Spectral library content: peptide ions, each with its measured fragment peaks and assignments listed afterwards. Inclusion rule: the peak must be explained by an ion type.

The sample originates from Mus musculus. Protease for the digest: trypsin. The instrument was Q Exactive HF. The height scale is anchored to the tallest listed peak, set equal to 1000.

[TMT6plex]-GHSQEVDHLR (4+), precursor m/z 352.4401
101.072 120 (Imm-Q)
102.056 92 (Imm-E)
110.072 1000 (Imm-H)
112.088 153 (Imm-R-NH3)
158.093 174 (y1-NH3)
175.119 484 (y1)
212.630 54 (b2++)
213.135 62 (y3++)
230.171 855 (intact tag)
287.193 159 (b1)
288.204 235 (y2)
396.257 62 (a2)
424.251 93 (b2)
425.262 140 (y3)
540.289 78 (y4)
Est. probability: 98%

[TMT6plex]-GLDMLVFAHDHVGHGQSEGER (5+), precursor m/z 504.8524
104.053 128 (Imm-M)
110.072 503 (Imm-H)
112.088 25 (Imm-R-NH3)
120.081 363 (Imm-F)
158.093 29 (y1-NH3)
167.093 60 (int(GH-CO))
175.119 144 (y1)
181.109 41 (int(AH-CO))
185.165 55 (int(LV-CO))
195.088 51 (int(GH))
209.104 81 (int(AH))
209.140 58 (int(HV-CO))
213.160 26 (int(LV))
219.150 71 (int(VF-CO))
225.099 24 (int(HD-CO))
230.171 72 (intact tag)
237.135 31 (int(HV))
247.144 35 (int(VF))
253.094 230 (int(HD))
287.192 67 (b1)
324.131 49 (int(AHD))
344.156 26 (y3-NH3)
352.161 31 (int(DHV))
356.171 26 (int(FAH))
361.183 88 (y3)
372.282 56 (a2)
390.152 27 (int(HDH))
400.276 98 (b2)
450.201 46 (y8++)
461.193 53 (int(AHDH))
482.216 29 (y13+++)
490.226 33 (y4)
515.304 1000 (b3)
577.259 102 (y5)
596.776 44 (y11++)
618.349 43 (a4)
646.345 333 (b4)
654.292 38 (y12++)
705.317 39 (y6)
731.436 41 (a5)
745.313 40 (y7-NH3)
759.428 85 (b5)
762.339 252 (y7)
899.398 57 (y8)
956.420 214 (y9)
1055.490 66 (y10)
1192.549 46 (y11)
Est. probability: 99%

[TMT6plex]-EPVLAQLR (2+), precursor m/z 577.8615
101.072 127 (Imm-Q)
102.056 109 (Imm-E)
112.088 69 (Imm-R-NH3)
158.093 202 (y1-NH3)
169.134 203 (int(PV-CO))
175.119 522 (y1)
185.129 46 (int(LA))
197.129 271 (int(PV))
200.104 83 (int(AQ))
230.171 1000 (intact tag)
271.177 120 (y2-NH3)
288.204 59 (y2)
310.213 189 (int(PVL))
313.188 125 (int(LAQ))
331.218 511 (a1)
359.213 503 (b1)
381.249 88 (int(PVLA))
399.235 54 (y3-NH3)
456.267 127 (b2)
487.300 63 (y4)
509.310 87 (int(PVLAQ))
527.340 110 (a3)
555.335 446 (b3)
600.385 104 (y5)
640.424 61 (a4)
668.420 380 (b4)
699.451 50 (y6)
711.463 51 (a5)
739.457 227 (b5)
779.479 86 (y7-NH3)
796.506 737 (y7)
867.516 72 (b6)
Est. probability: 99%

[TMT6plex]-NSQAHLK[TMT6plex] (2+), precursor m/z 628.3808
101.072 109 (Imm-Q)
110.072 251 (Imm-H)
230.171 1000 (intact tag)
316.219 80 (a1)
344.214 162 (b1)
376.276 444 (y1)
403.251 74 (a2)
431.246 130 (b2)
432.228 126 (b6-NH3++)
489.360 319 (y2)
559.305 334 (b3)
602.344 78 (a4)
626.420 222 (y3)
630.338 274 (b4)
697.457 104 (y4)
739.406 161 (a5)
767.403 273 (b5)
880.485 90 (b6)
Est. probability: 99%

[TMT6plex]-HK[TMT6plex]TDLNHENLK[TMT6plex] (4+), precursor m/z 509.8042
102.056 45 (Imm-E)
110.072 1000 (Imm-H)
184.119 26 (b1++)
230.171 504 (intact tag)
239.115 14 (int(HE-CO))
249.099 29 (int(HE-H2O))
267.110 35 (int(HE))
314.192 49 (b4+++)
339.236 23 (a1)
362.748 47 (b2++)
367.231 53 (b1)
376.276 408 (y1)
413.272 25 (b3++)
435.588 14 (b7+++)
470.785 575 (b4++)
489.361 154 (y2)
527.327 85 (b5++)
574.343 36 (int(K[TMT6plex]TD))
584.350 483 (b6++)
586.377 37 (y3-NH3)
603.404 201 (y3)
644.368 14 (b7-NH3++)
732.447 90 (y4)
940.566 24 (b4)
Est. probability: 99%